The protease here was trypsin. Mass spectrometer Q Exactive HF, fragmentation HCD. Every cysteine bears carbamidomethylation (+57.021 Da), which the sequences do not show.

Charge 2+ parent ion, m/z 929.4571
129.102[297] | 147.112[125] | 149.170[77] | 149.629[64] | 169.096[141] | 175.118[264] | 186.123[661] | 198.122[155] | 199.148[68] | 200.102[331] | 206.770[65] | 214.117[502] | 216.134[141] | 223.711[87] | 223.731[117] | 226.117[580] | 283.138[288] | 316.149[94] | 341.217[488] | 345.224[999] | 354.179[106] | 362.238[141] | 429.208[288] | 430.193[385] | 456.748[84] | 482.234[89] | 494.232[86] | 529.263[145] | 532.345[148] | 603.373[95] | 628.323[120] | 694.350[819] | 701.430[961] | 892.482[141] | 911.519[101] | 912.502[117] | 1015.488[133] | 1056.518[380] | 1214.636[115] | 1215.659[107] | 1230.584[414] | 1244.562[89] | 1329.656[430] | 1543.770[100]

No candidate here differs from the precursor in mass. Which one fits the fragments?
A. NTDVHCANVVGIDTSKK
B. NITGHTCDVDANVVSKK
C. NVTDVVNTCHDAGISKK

The answer is C.

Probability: 0.99
Annotated peaks: 129.102 is y1-H2O; 147.112 is y1; 186.123 is a2; 214.117 is b2; 316.149 is internal VTD; 362.238 is y3; 430.193 is b4; 529.263 is b5; 532.345 is y5; 603.373 is y6; 628.323 is b6; 1015.488 is y9; 1230.584 is y11; 1329.656 is y12; 1543.770 is y14